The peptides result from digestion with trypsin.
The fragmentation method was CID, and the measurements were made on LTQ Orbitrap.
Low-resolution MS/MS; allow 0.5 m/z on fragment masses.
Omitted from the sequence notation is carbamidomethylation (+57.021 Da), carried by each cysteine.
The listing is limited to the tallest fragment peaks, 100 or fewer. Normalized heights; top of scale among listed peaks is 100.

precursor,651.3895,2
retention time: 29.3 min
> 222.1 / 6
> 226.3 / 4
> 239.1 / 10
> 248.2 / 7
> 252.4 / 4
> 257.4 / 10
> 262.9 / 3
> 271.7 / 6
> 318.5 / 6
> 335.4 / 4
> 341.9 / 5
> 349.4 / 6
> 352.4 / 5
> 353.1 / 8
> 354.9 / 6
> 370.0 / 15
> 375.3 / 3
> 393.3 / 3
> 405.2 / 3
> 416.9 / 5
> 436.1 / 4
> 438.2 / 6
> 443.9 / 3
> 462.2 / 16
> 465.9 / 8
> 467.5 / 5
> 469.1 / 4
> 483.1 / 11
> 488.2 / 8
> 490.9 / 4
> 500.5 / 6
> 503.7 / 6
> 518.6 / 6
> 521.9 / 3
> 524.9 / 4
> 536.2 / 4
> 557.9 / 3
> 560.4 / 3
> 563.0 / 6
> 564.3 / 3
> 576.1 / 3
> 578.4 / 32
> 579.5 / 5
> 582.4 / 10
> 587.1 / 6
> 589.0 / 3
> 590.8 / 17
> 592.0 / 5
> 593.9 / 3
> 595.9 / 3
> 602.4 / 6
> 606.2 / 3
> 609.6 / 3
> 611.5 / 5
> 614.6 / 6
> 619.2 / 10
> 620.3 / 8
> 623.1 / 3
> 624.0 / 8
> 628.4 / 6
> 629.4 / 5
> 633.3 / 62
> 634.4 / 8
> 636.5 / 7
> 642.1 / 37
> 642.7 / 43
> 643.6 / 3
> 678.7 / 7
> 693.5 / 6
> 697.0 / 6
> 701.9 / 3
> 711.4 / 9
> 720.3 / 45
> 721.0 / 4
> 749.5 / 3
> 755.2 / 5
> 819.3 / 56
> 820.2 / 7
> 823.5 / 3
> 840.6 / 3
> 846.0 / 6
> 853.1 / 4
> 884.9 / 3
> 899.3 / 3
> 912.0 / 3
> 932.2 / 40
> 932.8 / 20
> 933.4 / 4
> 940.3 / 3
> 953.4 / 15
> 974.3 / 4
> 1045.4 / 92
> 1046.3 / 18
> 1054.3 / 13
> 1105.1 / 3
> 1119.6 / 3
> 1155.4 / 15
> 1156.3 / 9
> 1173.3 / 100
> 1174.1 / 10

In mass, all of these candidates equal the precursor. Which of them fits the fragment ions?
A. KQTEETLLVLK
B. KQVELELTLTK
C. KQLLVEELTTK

C - KQLLVEELTTK. b and y ions matched to peaks: 7 for A, 11 for B and 19 for C.

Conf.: 99%
Explained peaks: y4+ = 462.2, y6+ = 720.3, y7+ = 819.3, y8+ = 932.2, y9+ = 1045.4, y10+ = 1173.3, b3+ = 370.0, b4+ = 483.1, b5+ = 582.4, b6+ = 711.4, b8+ = 953.4, b9+ = 1054.3, b10+ = 1155.4, b2-H2O+ = 239.1, b3-NH3+ = 353.1, b10++ or y10-H2O++ = 578.4, parent-H2O++ = 642.1, y7+ M+1 = 820.2, y9+ M+1 = 1046.3, b10+ M+1 = 1156.3